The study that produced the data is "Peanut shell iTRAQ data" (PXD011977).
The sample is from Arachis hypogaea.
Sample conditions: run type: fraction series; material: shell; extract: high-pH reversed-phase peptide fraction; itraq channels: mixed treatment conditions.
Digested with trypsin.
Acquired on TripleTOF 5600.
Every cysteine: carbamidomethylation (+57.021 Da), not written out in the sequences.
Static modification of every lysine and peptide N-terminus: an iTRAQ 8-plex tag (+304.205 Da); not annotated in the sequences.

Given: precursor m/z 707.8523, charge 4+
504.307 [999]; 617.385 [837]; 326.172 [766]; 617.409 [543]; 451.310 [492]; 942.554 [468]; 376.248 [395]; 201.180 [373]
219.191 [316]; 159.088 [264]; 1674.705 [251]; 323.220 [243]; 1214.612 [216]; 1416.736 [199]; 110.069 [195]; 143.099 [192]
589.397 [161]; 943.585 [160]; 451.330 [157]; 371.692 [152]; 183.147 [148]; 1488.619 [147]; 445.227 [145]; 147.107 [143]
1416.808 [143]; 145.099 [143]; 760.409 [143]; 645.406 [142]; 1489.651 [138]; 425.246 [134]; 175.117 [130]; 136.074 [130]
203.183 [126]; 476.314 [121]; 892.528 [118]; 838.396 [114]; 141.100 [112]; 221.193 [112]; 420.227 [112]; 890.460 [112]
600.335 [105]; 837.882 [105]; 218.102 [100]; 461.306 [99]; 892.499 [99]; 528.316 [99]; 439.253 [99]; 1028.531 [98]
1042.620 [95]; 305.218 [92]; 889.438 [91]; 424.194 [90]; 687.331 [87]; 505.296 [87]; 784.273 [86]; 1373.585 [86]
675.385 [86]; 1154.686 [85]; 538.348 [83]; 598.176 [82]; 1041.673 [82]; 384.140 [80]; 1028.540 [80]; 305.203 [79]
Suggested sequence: AQIPLDVIWN[+0.9840]DDDHMDGHK 70%; AQIPLDVIWNDDDHMDGHK via the M+1 peak 25%
Assigned peaks (first sequence): imm(H) = 110.069 | internal PLD = 326.172 | b1 = 376.248 | internal IPLD = 439.253 | y1 = 451.310 | a2 = 476.314 | b2 = 504.307 | a3 = 589.397 | b3 = 617.385 | y3 = 645.406 | b6 = 942.554 | y6 = 1028.531 | b8 = 1154.686 | y9 = 1373.585 | y10 = 1488.619 | y11 = 1674.705